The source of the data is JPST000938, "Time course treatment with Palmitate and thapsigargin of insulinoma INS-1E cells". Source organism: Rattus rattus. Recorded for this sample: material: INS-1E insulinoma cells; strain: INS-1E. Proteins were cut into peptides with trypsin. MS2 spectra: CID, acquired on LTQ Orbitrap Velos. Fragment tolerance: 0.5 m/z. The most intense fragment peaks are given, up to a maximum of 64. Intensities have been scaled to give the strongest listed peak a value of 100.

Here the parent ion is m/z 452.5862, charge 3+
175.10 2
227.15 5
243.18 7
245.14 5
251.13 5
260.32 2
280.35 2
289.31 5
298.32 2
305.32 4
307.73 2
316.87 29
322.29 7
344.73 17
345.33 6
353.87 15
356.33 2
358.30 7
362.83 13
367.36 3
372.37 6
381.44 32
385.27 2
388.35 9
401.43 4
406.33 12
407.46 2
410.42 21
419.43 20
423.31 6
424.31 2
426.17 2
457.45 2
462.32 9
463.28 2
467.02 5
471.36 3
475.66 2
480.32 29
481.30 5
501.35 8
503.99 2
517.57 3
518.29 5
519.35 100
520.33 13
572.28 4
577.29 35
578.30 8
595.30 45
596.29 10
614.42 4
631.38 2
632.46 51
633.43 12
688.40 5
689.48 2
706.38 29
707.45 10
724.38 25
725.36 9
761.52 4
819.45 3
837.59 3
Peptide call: [iTRAQ8plex]-TLLEDGTFR
Confidence: 0.99
Other contenders: -
Monoisotopic mass: 1354.7399 Da; Matched intensity: 75%; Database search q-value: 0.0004; Neutral mass: 1354.737 Da; Order taken from the database: F8-R9
Explained peaks: b3^2+ at 316.87 | y2 at 322.29 | y6-H2O^2+ at 353.87 | y6^2+ at 362.83 | b4^2+ at 381.44 | b1 at 406.33 | b1 iso1 at 407.46 | y7-H2O^2+ at 410.42 | y7^2+ at 419.43 | y3 at 423.31 | y3 iso1 at 424.31 | y4-H2O at 462.32 | y4 at 480.32 | y4 iso1 at 481.30 | b2-H2O at 501.35 | b2 at 519.35 | b2 iso1 at 520.33 | y5 at 595.30 | y5 iso1 at 596.29 | b3-H2O at 614.42 | b3 at 632.46 | b3 iso1 at 633.43 | y6-H2O at 706.38 | y6-H2O iso1 at 707.45 | y6 at 724.38 | y6 iso1 at 725.36 | b4 at 761.52 | y7-H2O at 819.45 | y7 at 837.59